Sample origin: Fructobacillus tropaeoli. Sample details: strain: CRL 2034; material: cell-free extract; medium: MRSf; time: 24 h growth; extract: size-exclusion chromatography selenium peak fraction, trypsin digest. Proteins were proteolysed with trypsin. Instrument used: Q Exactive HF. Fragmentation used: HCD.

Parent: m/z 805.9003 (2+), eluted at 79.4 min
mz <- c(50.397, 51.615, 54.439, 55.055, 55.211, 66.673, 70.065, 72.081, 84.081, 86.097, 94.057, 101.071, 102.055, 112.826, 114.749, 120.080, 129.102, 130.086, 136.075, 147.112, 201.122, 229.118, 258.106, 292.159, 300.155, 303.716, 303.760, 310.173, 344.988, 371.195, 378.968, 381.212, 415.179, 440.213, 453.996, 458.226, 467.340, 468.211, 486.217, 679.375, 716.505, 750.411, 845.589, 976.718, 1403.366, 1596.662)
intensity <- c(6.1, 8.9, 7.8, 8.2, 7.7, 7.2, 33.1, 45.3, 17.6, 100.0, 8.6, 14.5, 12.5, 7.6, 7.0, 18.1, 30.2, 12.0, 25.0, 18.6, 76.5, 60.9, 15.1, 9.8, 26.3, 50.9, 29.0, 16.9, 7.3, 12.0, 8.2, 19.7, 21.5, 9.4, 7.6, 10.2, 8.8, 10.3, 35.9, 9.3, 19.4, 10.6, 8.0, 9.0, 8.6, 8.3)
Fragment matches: 86.097: imm. L/I; 201.122: a2+; 229.118: b2+; 72.081: imm. V; 486.217: b5+; 129.102: y1-H2O+; 300.155: b3+; 136.075: imm. Y; 415.179: b4+; 381.212: y3+; 147.112: y1+; 84.081: imm. K-NH3; 310.173: y2+; 258.106: internal-ADA; 101.071: imm. Q; 130.086: y1-NH3+; 750.411: y7+; 468.211: b5-H2O+; 458.226: a5+; 679.375: y6+
Match: DLADALMMAAQVAYK
Conf.: 0.99
Monoisotopic mass: 1609.7844 Da
Error: +1.0 ppm
Bond coverage: 9 of 14
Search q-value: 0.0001
Precursor neutral mass: 1609.786 Da
Stretches of unproven order: D1-L2, L6-M8, A10-V12